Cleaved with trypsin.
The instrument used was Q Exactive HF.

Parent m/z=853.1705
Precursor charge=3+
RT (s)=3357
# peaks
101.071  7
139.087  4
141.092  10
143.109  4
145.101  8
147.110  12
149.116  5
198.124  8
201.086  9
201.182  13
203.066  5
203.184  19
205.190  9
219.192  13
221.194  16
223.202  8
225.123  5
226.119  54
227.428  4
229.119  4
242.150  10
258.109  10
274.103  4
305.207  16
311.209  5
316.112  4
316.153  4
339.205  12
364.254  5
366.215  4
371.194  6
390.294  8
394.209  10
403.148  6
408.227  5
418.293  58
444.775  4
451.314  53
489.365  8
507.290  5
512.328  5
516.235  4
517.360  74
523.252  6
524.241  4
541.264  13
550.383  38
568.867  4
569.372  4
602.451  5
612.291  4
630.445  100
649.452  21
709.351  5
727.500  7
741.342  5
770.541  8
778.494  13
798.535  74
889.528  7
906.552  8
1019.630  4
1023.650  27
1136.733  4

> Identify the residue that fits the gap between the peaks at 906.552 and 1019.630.
Gap: 113.078 | Match: leucine or isoleucine (L/I) | Residue mass: 113.084

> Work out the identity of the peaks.
451.314: y1 +K[iTRAQ8plex]
550.383: y2 +V
649.452: y3 +V
778.494: y4 +E
906.552: y5 +Q
1019.630: y6 +L
418.293: b1 +[iTRAQ8plex]-L
517.360: b2 +V
630.445: b3 +L
727.500: b4 +P
798.535: b5 +A
1023.650: b7 +PQ
1136.733: b8 +I
889.528: y5-NH3
444.775: y5-H2O²⁺
390.294: a1
489.365: a2
602.451: a3
770.541: a5
198.124: int PQ-CO
201.086: int AE
203.066: int SD
226.119: int PQ
229.119: int EV
242.150: int QI
258.109: int QE
274.103: int SDA
316.112: int DAE
394.209: int PAPQ
507.290: int PAPQI
612.291: int PQISDA
101.071: immonium Q

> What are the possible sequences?
[iTRAQ8plex]-LVLPAPQISDAELQEVVK[iTRAQ8plex], firm, 99%

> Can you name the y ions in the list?
y1, y2, y3, y4, y5 and y6.

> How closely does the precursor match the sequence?
A theoretical m/z of 853.1735 puts the error at -3.6 ppm.

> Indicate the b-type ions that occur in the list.
b1, b2, b3, b4, b5, b7 and b8.